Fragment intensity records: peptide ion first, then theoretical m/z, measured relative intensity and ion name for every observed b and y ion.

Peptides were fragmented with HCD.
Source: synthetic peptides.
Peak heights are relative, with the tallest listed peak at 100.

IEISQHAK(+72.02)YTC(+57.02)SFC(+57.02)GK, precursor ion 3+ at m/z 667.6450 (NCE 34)
    147.113=28 [y1]
    204.134=31 [y2]
    243.134=100 [b2]
    356.218=4 [b3]
    979.521=7 [b8]

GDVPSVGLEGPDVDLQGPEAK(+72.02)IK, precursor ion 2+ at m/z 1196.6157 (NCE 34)
    147.113=33 [y1]
    757.445=43 [y6]
    814.467=100 [y7]
    1170.636=57 [y10]
    1481.785=47 [y13]
    1538.806=79 [y14]

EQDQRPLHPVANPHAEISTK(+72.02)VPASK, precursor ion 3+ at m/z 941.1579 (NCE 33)
    147.113=5 [y1]
    234.145=32 [y2]
    305.182=7 [y3]
    402.235=100 [y4]
    501.303=7 [y5]
    502.749=8 [b8 2+]
    551.275=6 [b9 2+]
    600.810=7 [b10 2+]
    636.328=4 [b11 2+]
    657.295=7 [b5]
    670.364=4 [y12 2+]
    693.350=15 [b12 2+]
    718.891=3 [y13 2+]
    741.876=6 [b13 2+]
    802.467=4 [y7]
    810.406=8 [b14 2+]
    811.431=4 [y15 2+]
    845.924=9 [b15 2+]
    867.432=6 [b7]
    889.499=4 [y8]
    909.491=4 [y17 2+]
    910.445=16 [b16 2+]
    966.987=10 [b17 2+]
    1002.583=6 [y9]
    1004.491=37 [b8]
    1010.503=4 [b18 2+]
    1061.027=10 [b19 2+]
    1131.626=6 [y10]
    1161.085=9 [b20 2+]
    1200.612=4 [b10]
    1202.663=11 [y11]
    1210.620=14 [b21 2+]
    1271.649=7 [b11]
    1385.692=17 [b12]
    1436.774=5 [y13]

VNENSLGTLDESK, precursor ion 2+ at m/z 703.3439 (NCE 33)
    147.113=93 [y1]
    214.119=50 [b2]
    234.145=38 [y2]
    343.161=17 [b3]
    363.187=21 [y3]
    478.214=23 [y4]
    749.368=100 [y7]
    928.473=28 [b9]
    949.484=28 [y9]
    1063.527=42 [y10]
    1192.569=37 [y11]
    1306.612=17 [y12]

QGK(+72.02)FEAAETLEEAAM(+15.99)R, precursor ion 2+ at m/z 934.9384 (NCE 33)
    175.119=41 [y1]
    186.087=10 [b2]
    322.154=5 [y2]
    386.203=100 [b3]
    393.191=13 [y3]
    464.229=31 [y4]
    533.272=8 [b4]
    593.271=19 [y5]
    662.314=9 [b5]
    722.314=24 [y6]
    835.398=26 [y7]
    936.445=40 [y8]
    1065.488=37 [y9]
    1136.525=57 [y10]
    1207.562=53 [y11]
    1336.605=41 [y12]
    1483.673=26 [y13]